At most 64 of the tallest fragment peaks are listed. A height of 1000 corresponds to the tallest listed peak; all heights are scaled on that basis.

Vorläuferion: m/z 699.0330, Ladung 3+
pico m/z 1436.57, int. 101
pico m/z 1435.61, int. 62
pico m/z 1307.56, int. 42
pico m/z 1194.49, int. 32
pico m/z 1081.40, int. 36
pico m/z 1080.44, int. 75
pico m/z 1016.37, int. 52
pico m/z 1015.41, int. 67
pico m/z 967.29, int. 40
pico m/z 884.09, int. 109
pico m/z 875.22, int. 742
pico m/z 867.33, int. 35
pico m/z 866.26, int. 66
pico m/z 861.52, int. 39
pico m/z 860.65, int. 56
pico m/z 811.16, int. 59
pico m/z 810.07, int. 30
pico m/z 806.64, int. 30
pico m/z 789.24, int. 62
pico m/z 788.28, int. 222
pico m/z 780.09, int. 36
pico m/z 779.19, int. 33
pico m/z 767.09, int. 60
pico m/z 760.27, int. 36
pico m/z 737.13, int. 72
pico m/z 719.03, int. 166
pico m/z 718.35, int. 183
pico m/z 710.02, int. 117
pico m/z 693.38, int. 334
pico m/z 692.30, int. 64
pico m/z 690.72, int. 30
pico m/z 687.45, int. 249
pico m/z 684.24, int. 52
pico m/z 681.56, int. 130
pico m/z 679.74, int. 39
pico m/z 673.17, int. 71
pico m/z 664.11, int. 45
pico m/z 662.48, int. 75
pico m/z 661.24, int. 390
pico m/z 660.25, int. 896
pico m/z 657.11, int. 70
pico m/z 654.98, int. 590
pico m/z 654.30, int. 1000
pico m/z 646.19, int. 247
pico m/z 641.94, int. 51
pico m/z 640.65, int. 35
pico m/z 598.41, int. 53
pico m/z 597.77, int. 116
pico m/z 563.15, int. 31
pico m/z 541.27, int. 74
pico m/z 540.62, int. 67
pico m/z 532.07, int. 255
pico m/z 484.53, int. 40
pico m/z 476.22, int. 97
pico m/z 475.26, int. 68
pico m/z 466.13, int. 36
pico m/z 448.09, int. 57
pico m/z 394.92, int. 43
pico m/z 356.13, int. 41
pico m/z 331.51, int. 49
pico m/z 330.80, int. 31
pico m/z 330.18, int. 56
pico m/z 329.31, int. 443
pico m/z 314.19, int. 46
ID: (tmt)-MSPFSSTLNLQPSFPGR (firm)
Precursor mass error: +0.0 ppm | Backbone bonds with an ion: 12 of 16 | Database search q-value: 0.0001 | Organism: Mus musculus | Measured neutral mass: 2094.077 Da
Ion assignments: 329.31 [y3], 330.80 [y6²⁺], 448.09 [b2], 476.22 [y4], 532.07 [b8-H2O²⁺ or b8-NH3²⁺], 563.15 [y5], 597.77 [b9²⁺], 654.30 [b10²⁺], 660.25 [y6], 661.24 [y6+i], 692.30 [b4], 718.35 [b11²⁺], 779.19 [b5], 788.28 [y7], 789.24 [y7+i], 866.26 [b6], 867.33 [b6+i], 875.22 [b14-H2O²⁺], 884.09 [b14²⁺], 967.29 [b7], 1015.41 [y9], 1016.37 [y9+i], 1080.44 [b8], 1081.40 [b8+i], 1194.49 [b9], 1307.56 [b10], 1435.61 [b11]

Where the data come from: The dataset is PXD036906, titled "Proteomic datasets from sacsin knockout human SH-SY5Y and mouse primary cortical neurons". Source organism: Mus musculus. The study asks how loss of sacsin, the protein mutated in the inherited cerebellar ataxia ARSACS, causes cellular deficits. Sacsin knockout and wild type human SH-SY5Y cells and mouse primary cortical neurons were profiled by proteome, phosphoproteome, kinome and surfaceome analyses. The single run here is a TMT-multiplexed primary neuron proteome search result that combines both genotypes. Proteins were subjected to digestion with trypsin. The peptide ions were fragmented by CID. Expect fragment mass errors of up to 0.5 m/z.